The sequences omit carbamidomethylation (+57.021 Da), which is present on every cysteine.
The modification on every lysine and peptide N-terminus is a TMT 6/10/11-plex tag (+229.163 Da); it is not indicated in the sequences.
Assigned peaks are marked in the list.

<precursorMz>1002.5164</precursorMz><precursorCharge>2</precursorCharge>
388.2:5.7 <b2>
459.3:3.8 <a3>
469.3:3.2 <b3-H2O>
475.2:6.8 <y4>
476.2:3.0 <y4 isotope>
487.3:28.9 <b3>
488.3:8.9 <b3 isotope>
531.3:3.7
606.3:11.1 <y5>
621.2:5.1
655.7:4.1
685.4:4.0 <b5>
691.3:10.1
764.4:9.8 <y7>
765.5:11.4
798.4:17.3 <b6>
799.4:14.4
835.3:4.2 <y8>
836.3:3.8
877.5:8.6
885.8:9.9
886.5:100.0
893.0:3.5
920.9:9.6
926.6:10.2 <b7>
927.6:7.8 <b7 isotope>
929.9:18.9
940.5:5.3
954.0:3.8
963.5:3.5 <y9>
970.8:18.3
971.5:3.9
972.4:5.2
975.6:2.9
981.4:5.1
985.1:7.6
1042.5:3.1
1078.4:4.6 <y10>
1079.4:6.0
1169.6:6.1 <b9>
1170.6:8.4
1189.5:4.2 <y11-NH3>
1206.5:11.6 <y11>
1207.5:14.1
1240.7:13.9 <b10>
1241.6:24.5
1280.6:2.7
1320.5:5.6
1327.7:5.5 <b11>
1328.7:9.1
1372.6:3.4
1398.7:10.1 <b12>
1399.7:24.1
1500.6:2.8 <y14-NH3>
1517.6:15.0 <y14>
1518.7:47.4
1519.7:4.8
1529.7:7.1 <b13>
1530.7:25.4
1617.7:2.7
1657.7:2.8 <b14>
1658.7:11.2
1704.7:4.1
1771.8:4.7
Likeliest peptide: ASVPTIQDQASAMQLSQ [99%]
Mods: only the fixed ones
Elemental formula: C81[13C]4H143N22[15N]O30S
Monoisotopic mass: 2003.0196 Da
Intensity explained: 32%
Backbone bonds with an ion: 12 of 16
Protein: Talin-1 (TLN1, Q9Y490)
Residues: 1006-1022
Taxon: Homo sapiens
Order not shown by the fragments: A1-S2, P4-T5, L15-Q17

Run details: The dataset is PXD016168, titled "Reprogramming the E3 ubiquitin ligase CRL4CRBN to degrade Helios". Organism of origin: Homo sapiens. Experimental condition: run type: fraction series; strain: Jurkat; material: cells; health: T-cell acute lymphoblastic leukemia cell line; time: 4 hours; tmt channels: vehicle (DMSO) x3, ALV1 1 µM, ALV2 1 µM; fraction: 6. The enzyme used for digestion was trypsin. Instrument and fragmentation method: Orbitrap Fusion Lumos, CID. Expect fragment mass errors of up to 0.5 m/z.